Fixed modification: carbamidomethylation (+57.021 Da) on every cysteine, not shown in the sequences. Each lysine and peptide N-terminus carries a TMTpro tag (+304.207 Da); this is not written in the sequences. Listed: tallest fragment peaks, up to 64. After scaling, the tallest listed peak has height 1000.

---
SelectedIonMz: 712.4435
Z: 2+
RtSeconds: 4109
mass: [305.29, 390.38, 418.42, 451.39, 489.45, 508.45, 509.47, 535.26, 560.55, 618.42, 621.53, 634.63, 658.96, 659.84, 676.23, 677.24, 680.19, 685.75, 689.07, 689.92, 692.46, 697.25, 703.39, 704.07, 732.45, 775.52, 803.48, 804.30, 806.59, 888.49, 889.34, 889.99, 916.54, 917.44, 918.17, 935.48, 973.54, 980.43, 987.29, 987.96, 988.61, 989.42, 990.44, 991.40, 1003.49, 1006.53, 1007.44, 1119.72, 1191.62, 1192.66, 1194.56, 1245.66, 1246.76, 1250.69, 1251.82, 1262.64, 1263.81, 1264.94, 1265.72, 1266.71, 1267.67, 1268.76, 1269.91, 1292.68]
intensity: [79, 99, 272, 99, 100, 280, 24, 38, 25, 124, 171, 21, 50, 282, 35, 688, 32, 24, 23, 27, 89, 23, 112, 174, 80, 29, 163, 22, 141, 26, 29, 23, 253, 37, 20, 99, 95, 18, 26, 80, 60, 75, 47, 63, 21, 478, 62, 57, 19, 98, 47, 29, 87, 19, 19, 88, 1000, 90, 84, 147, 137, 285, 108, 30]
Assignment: IAENALGK
Confidence: very strong
PTMs: only the fixed ones
Precursor mass error: +2.3 ppm
Bond coverage: 7 of 7
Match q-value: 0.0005
From protein: Heterogeneous nuclear ribonucleoprotein H3 (Hnrnph3, D3Z3N4)
Protein positions: 69-76
Species: Mus musculus
Measured neutral mass: 1422.872 Da
Residues the ladder does not order: none
Peaks accounted for: 390.38: a1; 418.42: b1; 451.39: y1; 489.45: b2; 508.45: y2; 509.47: y2 isotope; 618.42: b3; 621.53: y3; 692.46: y4; 703.39: precursor-H2O++; 732.45: b4; 775.52: a5; 803.48: b5; 804.30: b5 isotope; 806.59: y5; 888.49: a6; 916.54: b6; 935.48: y6; 973.54: b7; 988.61: y7-H2O; 1006.53: y7; 1007.44: y7 isotope

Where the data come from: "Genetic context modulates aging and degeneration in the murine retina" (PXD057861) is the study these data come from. Material from Mus musculus was analysed. Sample conditions: material: retina; mixed conditions: nine mouse strains at 4, 12 and 18 months, both sexes, plus pooled carrier channel. The enzyme used for digestion was trypsin. Instrument used: Orbitrap Eclipse. Fragmentation used: CID. Low-resolution MS/MS; allow 0.5 m/z on fragment masses.